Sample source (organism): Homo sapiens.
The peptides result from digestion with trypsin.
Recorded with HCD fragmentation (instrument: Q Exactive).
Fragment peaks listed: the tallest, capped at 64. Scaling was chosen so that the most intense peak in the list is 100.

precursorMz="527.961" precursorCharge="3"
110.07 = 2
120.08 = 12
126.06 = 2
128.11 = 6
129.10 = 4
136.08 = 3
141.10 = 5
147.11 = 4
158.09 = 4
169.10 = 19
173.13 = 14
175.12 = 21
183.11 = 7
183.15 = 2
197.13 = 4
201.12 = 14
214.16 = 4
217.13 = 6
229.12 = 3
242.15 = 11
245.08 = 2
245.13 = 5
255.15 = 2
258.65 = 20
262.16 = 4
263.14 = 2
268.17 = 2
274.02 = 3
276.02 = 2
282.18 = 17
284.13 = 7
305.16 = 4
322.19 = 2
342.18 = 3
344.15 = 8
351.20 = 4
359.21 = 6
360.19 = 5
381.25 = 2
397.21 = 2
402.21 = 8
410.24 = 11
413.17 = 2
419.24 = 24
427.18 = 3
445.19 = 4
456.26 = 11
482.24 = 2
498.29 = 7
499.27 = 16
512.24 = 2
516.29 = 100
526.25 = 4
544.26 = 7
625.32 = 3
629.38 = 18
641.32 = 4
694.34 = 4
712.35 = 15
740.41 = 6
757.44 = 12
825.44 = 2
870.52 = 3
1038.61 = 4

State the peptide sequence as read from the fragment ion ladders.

Precursor record: m/z 527.961 | charge 3+ | neutral mass 1580.861 Da.

y series | from C-terminus | start H2O + H+ (19.018):
y1 175.12: +156.10 = R
y2 322.19: +147.07 = F
y3 419.24: +97.05 = P
y4 516.29: +97.05 = P
y5 629.38: +113.09 = L/I
y6 757.44: +128.06 = Q
y7 870.52: +113.08 = L/I
y9 1038.61: +168.09 = possibly A + P (order not shown)
End of the y ladder to MH+: 543.26 = an unresolved gap

b ions, from the N-terminus, starting at a proton (1.007):
b2 201.12: +200.11 = possibly L/I + S, or T + V (order not shown)
b? 544.26: +343.14 = an unresolved gap
b? 641.32: +97.06 = P
b? 712.35: +71.03 = A
b? 825.44: +113.09 = L/I

These singly charged ions give only part of the sequence: <200.11><343.14>PALQLPPFR. L is written for L/I.

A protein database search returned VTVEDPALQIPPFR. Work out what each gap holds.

VT weighs 200.116, for the gap of 200.11.
VED weighs 343.138, for the gap of 343.14.
Peptide mass: 1580.856 Da (calculated).

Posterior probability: 0.99
Matched peaks: 175.12 [y1]; 322.19 [y2]; 419.24 [y3]; 516.29 [y4]; 258.65 [y4++]; 629.38 [y5]; 757.44 [y6]; 870.52 [y7]; 1038.61 [y9]; 201.12 [b2]; 544.26 [b5]; 641.32 [b6]; 712.35 [b7]; 825.44 [b8]; 158.09 [y1-NH3]; 305.16 [y2-NH3]; 402.21 [y3-NH3]; 498.29 [y4-H2O]; 499.27 [y4-NH3]; 740.41 [y6-NH3]; 183.11 [b2-H2O]; 282.18 [b3-H2O]; 526.25 [b5-H2O]; 694.34 [b7-H2O]; 173.13 [a2]; 141.10 [int PA-CO]; 169.10 [int PA]; 214.16 [int LQ-CO]; 217.13 [int PF-CO]; 229.12 [int VE]; 242.15 [int LQ]; 245.08 [int ED]; 245.13 [int PF]; 284.13 [int DPA]; 342.18 [int PPF]; 344.15 [int VED]; 397.21 [int DPAL]; 410.24 [int PALQ]; 413.17 [int EDPA]; 445.19 [int TVED]; 120.08 [Imm-F]